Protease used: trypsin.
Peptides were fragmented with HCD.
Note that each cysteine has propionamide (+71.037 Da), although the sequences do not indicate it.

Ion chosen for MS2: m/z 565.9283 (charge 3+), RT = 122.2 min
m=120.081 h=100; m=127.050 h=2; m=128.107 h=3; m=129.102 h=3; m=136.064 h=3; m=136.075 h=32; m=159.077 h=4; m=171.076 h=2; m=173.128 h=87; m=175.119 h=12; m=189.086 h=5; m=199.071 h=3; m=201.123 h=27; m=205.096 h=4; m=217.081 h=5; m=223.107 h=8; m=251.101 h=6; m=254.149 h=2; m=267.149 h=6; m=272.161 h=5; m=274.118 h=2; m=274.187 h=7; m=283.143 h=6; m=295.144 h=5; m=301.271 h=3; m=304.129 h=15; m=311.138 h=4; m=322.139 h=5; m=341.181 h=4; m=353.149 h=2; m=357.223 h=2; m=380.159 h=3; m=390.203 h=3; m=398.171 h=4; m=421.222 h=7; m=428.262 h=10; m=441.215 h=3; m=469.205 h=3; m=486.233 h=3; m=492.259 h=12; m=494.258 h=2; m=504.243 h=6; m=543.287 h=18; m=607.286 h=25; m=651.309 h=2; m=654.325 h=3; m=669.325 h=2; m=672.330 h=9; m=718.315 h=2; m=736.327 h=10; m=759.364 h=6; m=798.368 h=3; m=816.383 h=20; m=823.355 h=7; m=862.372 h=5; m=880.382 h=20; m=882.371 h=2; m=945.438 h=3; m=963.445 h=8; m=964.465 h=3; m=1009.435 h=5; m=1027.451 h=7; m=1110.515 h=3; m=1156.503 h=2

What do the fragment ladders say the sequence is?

Converting the precursor at m/z 565.9283 (3+) to neutral mass gives 1694.763 Da.

y series, C-terminal residue first, counted from water plus a proton (19.018):
y1 175.119: +156.101 = R
y2 274.187: +99.068 = V
y3 421.222: +147.035 = M(+15.99)
y4 492.259: +71.037 = A
y5 607.286: +115.027 = D
y6 736.327: +129.041 = E
y7 823.355: +87.028 = S
y8 880.382: +57.027 = G
y9 1027.451: +147.069 = F
Gap between the last y ion and the whole peptide (MH+): 668.32 = an open gap

In the b series, reading runs from the N-terminus and begins at a proton (1.007):
b2 201.123: +200.116 = possibly L/I + S, or T + V (order not shown)
b3 272.161: +71.038 = A
b ion 669.325: +397.164 = an open gap
b ion 816.383: +147.058 = F

From these steps alone: <200.116>A<397.164>FGSEDAM(ox)VR.

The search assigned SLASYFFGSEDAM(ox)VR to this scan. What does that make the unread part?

200.116: SL, 200.116 by calculation
397.164: SYF, 397.164 by calculation
Its calculated mass is 1694.761 Da, and the precursor gives 1694.763.

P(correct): 99%
Ions assigned:
- 120.08: Imm-F
- 136.08: Imm-Y
- 159.08: internal AS
- 173.13: a(2)
- 175.12: y(1)
- 189.09: internal SE-CO
- 199.07: internal SE-H2O
- 201.12: b(2)
- 205.10: internal FG
- 217.08: internal SE
- 223.11: internal SY-CO
- 251.10: internal SY
- 254.15: b(3)-H2O
- 272.16: b(3)
- 274.19: y(2)
- 283.14: internal YF-CO
- 295.14: y(5)-H2O(2+)
- 304.13: internal ASY-H2O
- 311.14: internal YF
- 322.14: internal ASY
- 341.18: b(4)-H2O
- 357.22: y(3)-CH4SO
- 380.16: internal SYF-H2O
- 398.17: internal SYF
- 421.22: y(3)
- 428.26: y(4)-CH4SO
- 469.21: internal ASYF
- 492.26: y(4)
- 504.24: b(5)-H2O
- 543.29: y(5)-CH4SO
- 607.29: y(5)
- 651.31: b(6)-H2O
- 669.33: b(6)
- 672.33: y(6)-CH4SO
- 718.32: y(6)-H2O
- 736.33: y(6)
- 759.36: y(7)-CH4SO
- 816.38: b(7)
- 823.36: y(7)
- 862.37: y(8)-H2O
- 880.38: y(8)
- 963.45: y(9)-CH4SO
- 1009.44: y(9)-H2O
- 1027.45: y(9)
- 1110.52: y(10)-CH4SO
- 1156.50: y(10)-H2O